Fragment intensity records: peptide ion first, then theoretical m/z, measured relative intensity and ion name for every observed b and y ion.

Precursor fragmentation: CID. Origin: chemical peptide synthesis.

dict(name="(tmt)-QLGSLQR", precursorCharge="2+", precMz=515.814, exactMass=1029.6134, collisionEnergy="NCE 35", ms2=[(175.119, 0.450, "y1"), (252.150, 0.070, "y4^2"), (303.178, 0.050, "y2"), (337.203, 0.010, "y6^2"), (358.229, 0.850, "b1"), (416.262, 0.080, "y3"), (471.313, 0.530, "b2"), (503.294, 0.200, "y4"), (528.334, 0.270, "b3"), (560.315, 0.610, "y5"), (615.366, 0.900, "b4"), (673.399, 1.000, "y6"), (728.450, 0.840, "b5"), (856.509, 0.990, "b6")])

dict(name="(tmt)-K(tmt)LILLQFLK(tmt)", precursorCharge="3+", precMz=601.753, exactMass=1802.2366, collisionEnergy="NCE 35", ms2=[(294.218, 0.070, "b1^2"), (350.760, 0.250, "b2^2"), (376.276, 0.370, "y1"), (382.747, 0.010, "y4^2"), (407.302, 0.670, "b3^2"), (463.844, 0.880, "b4^2"), (489.360, 0.510, "y2"), (520.386, 1.000, "b5^2"), (584.415, 0.930, "b6^2"), (587.428, 0.050, "b1"), (636.428, 0.560, "y3"), (657.949, 0.650, "b7^2"), (700.512, 0.030, "b2"), (714.491, 0.240, "b8^2"), (764.487, 0.360, "y4"), (813.596, 0.050, "b3"), (877.571, 0.200, "y5"), (926.680, 0.050, "b4"), (990.655, 0.150, "y6"), (1039.764, 0.070, "b5"), (1103.739, 0.020, "y7"), (1167.823, 0.020, "b6")])

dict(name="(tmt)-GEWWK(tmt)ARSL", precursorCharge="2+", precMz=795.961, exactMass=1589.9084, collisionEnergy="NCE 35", ms2=[(287.192, 0.066, "b1"), (375.235, 0.033, "y3"), (402.269, 0.011, "y5^2"), (416.234, 0.352, "b2"), (446.272, 0.110, "y4"), (495.308, 0.055, "y6^2"), (573.329, 0.154, "b5^2"), (588.348, 0.571, "y7^2"), (602.314, 0.198, "b3"), (608.848, 0.165, "b6^2"), (652.869, 0.077, "y8^2"), (686.898, 0.769, "b7^2"), (730.414, 1.000, "b8^2"), (803.530, 0.198, "y5"), (989.609, 0.264, "y6"), (1145.651, 0.121, "b5"), (1175.689, 0.428, "y7"), (1216.688, 0.099, "b6"), (1304.731, 0.055, "y8"), (1372.789, 0.011, "b7")])

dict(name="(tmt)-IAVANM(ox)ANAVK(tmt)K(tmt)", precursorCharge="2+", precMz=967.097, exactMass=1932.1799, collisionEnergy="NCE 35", ms2=[(343.254, 0.318, "b1"), (376.276, 0.386, "y1"), (414.291, 0.614, "b2"), (513.360, 0.795, "b3"), (544.863, 0.023, "y6^2"), (584.397, 0.500, "b4"), (618.381, 0.045, "y7^2"), (675.402, 0.068, "y8^2"), (698.440, 0.523, "b5"), (710.921, 0.159, "y9^2"), (733.534, 1.000, "y2"), (760.455, 0.136, "y10^2"), (779.463, 0.295, "b11^2"), (795.974, 0.409, "y11^2"), (832.602, 0.409, "y3"), (845.475, 0.250, "b6"), (903.639, 0.591, "y4"), (916.512, 0.273, "b7"), (1017.682, 0.455, "y5"), (1030.555, 0.205, "b8"), (1088.719, 0.545, "y6"), (1101.592, 0.227, "b9"), (1200.661, 0.341, "b10"), (1235.755, 0.114, "y7"), (1349.797, 0.318, "y8"), (1420.835, 0.432, "y9"), (1519.903, 0.136, "y10"), (1557.919, 0.205, "b11"), (1590.940, 0.227, "y11")])

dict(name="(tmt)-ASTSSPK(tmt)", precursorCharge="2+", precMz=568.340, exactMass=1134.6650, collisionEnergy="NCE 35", ms2=[(301.207, 0.310, "b1"), (376.276, 0.220, "y1"), (388.239, 0.240, "b2"), (418.240, 0.010, "y6^2"), (473.328, 1.000, "y2"), (489.287, 0.300, "b3"), (576.319, 0.160, "b4"), (647.393, 0.330, "y4"), (663.351, 0.490, "b5"), (748.440, 0.290, "y5"), (760.404, 0.030, "b6"), (835.472, 0.610, "y6")])

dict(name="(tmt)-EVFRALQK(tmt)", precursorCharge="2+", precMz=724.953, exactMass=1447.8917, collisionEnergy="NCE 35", ms2=[(359.213, 0.120, "b1"), (376.276, 0.240, "y1"), (422.782, 0.010, "y5^2"), (458.281, 0.080, "b2"), (473.290, 0.030, "b6^2"), (496.316, 0.030, "y6^2"), (504.334, 0.100, "y2"), (537.319, 0.120, "b7^2"), (545.850, 1.000, "y7^2"), (605.350, 0.070, "b3"), (617.418, 0.140, "y3"), (688.456, 0.270, "y4"), (761.451, 0.130, "b4"), (832.488, 0.030, "b5"), (844.557, 0.040, "y5"), (945.572, 0.080, "b6"), (991.625, 0.080, "y6"), (1073.630, 0.220, "b7"), (1090.693, 0.140, "y7")])

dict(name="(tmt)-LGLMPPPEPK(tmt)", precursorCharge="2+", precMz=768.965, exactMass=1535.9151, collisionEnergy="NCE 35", ms2=[(343.254, 0.040, "b1"), (376.276, 0.130, "y1"), (398.742, 0.030, "y5^2"), (400.276, 0.080, "b2"), (447.268, 0.040, "y6^2"), (473.328, 0.450, "y2"), (512.789, 0.020, "y7^2"), (513.360, 0.390, "b3"), (602.371, 0.010, "y3"), (644.400, 1.000, "b4"), (699.424, 0.160, "y4"), (741.453, 0.060, "b5"), (796.477, 0.150, "y5"), (893.529, 0.990, "y6"), (1024.570, 0.110, "y7"), (1064.601, 0.200, "b8"), (1194.675, 0.030, "y9")])

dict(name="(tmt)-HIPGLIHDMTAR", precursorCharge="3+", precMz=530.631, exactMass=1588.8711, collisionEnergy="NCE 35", ms2=[(175.119, 0.030, "y1"), (240.660, 0.040, "b2^2"), (246.156, 0.010, "y2"), (289.187, 0.030, "b3^2"), (317.697, 0.230, "b4^2"), (347.204, 0.050, "y3"), (365.669, 1.000, "y6^2"), (367.229, 0.190, "b1"), (374.239, 0.410, "b5^2"), (422.211, 0.230, "y7^2"), (430.781, 0.130, "b6^2"), (478.244, 0.370, "y4"), (478.753, 0.150, "y8^2"), (480.313, 0.550, "b2"), (499.311, 0.270, "b7^2"), (507.263, 0.080, "y9^2"), (555.790, 0.340, "y10^2"), (556.824, 0.300, "b8^2"), (577.366, 0.030, "b3"), (593.271, 0.820, "y5"), (612.332, 0.070, "y11^2"), (622.345, 0.060, "b9^2"), (634.387, 0.260, "b4"), (672.868, 0.040, "b10^2"), (708.387, 0.060, "b11^2"), (730.330, 0.760, "y6"), (747.471, 0.430, "b5"), (843.414, 0.130, "y7"), (860.556, 0.470, "b6"), (956.498, 0.010, "y8"), (1013.520, 0.020, "y9"), (1110.572, 0.040, "y10")])

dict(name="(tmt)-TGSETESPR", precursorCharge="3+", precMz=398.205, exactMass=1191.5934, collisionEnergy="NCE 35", ms2=[(175.119, 0.129, "y1"), (272.172, 0.186, "y2"), (295.151, 0.100, "y5^2"), (331.218, 0.086, "b1"), (359.204, 0.771, "y3"), (359.672, 0.157, "y6^2"), (388.239, 0.129, "b2"), (431.699, 0.029, "y8^2"), (475.271, 0.086, "b3"), (488.246, 1.000, "y4"), (589.294, 0.243, "y5"), (604.314, 0.143, "b4"), (705.362, 0.029, "b5"), (718.337, 0.014, "y6")])

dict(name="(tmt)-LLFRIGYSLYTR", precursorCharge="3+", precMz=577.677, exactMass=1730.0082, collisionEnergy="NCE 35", ms2=[(175.119, 0.085, "y1"), (276.167, 0.034, "y2"), (343.254, 0.169, "b1"), (380.258, 0.271, "b4^2"), (401.708, 0.017, "y6^2"), (430.219, 0.017, "y7^2"), (436.800, 0.034, "b5^2"), (439.230, 0.136, "y3"), (456.338, 0.441, "b2"), (465.310, 0.051, "b6^2"), (546.842, 0.085, "b7^2"), (552.314, 0.271, "y4"), (564.812, 0.068, "y9^2"), (590.358, 0.220, "b8^2"), (603.407, 0.169, "b3"), (638.346, 0.136, "y10^2"), (639.346, 0.491, "y5"), (646.900, 0.763, "b9^2"), (694.888, 0.407, "y11^2"), (728.432, 1.000, "b10^2"), (759.508, 0.034, "b4"), (778.956, 0.475, "b11^2"), (802.409, 0.203, "y6"), (859.431, 0.424, "y7"), (972.515, 0.271, "y8"), (1179.709, 0.017, "b8"), (1292.793, 0.034, "b9")])

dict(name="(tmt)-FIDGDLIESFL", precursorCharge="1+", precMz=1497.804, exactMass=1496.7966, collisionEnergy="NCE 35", ms2=[(490.323, 0.050, "b2"), (605.350, 0.800, "b3"), (662.371, 0.030, "b4"), (777.398, 0.870, "b5"), (890.482, 0.470, "b6"), (1003.566, 0.570, "b7"), (1008.488, 0.020, "y9"), (1132.609, 0.760, "b8"), (1219.641, 0.390, "b9"), (1366.709, 1.000, "b10")])

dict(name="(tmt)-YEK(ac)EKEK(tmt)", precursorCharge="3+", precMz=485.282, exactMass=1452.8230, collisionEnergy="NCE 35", ms2=[(188.642, 0.020, "y1^2"), (317.210, 0.140, "y3^2"), (346.694, 0.060, "b3^2"), (376.276, 0.720, "y1"), (381.732, 0.020, "y4^2"), (393.234, 0.080, "b1"), (411.216, 0.030, "b4^2"), (466.784, 0.560, "y5^2"), (475.263, 0.160, "b5^2"), (505.318, 1.000, "y2"), (522.276, 0.300, "b2"), (531.306, 0.260, "y6^2"), (539.785, 0.530, "b6^2"), (633.413, 0.250, "y3"), (692.382, 0.310, "b3"), (762.456, 0.050, "y4"), (821.424, 0.510, "b4"), (949.519, 0.030, "b5")])

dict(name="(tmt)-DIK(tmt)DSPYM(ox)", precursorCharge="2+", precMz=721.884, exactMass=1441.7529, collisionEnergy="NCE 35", ms2=[(329.117, 0.030, "y2"), (345.197, 0.080, "b1"), (426.169, 0.050, "y3"), (458.281, 0.020, "b2"), (465.787, 1.000, "b4^2"), (509.303, 0.120, "b5^2"), (513.201, 0.160, "y4"), (557.829, 0.060, "b6^2"), (639.361, 0.310, "b7^2"), (815.539, 0.010, "b3"), (930.566, 0.320, "b4"), (985.486, 0.020, "y6"), (1017.598, 0.080, "b5"), (1098.570, 0.050, "y7"), (1277.714, 0.010, "b7")])